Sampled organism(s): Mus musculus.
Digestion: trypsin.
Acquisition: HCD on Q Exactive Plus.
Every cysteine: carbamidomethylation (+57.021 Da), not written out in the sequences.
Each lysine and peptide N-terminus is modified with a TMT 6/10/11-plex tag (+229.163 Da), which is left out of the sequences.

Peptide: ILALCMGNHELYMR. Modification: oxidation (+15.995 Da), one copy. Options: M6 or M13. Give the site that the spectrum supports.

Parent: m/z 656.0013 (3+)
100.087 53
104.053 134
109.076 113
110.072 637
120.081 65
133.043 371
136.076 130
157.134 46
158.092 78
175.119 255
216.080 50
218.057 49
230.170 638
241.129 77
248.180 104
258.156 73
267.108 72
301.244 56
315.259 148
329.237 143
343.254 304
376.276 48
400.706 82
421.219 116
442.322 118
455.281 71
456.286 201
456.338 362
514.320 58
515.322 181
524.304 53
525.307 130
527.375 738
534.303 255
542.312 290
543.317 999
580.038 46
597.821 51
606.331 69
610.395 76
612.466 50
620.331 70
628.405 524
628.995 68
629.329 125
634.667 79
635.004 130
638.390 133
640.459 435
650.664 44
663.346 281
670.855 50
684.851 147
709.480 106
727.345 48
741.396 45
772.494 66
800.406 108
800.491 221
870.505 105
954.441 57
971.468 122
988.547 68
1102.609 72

Site: M13. Peptide: ILALCMGNHELYM(ox)R. The signal assigned to b9^2 at 620.331, b10^2 at 684.851 and b7 at 988.547 is compatible with M13 and not with M6.

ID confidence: 99%
Peak identities:
y1 175.119
y5 727.345
b1 343.254
b2 456.338
b3 527.375
b4 640.459
b5 800.491
b7 988.547
b9^2 620.331
b10^2 684.851
b11^2 741.396
y1-NH3 158.092
y2-CH4SO 258.156
y3-CH4SO 421.219
y4-CH4SO 534.303
y5-CH4SO 663.346
y6-CH4SO 800.406
y8-CH4SO 971.468
a1 315.259
a4 612.466
a5 772.494
p-CH4SO^3 634.667
imm(M) 104.053
imm(H) 110.072
imm(C(cam)) 133.043
imm(Y) 136.076
tag ion 230.170
p-CH4SO^3 13C 635.004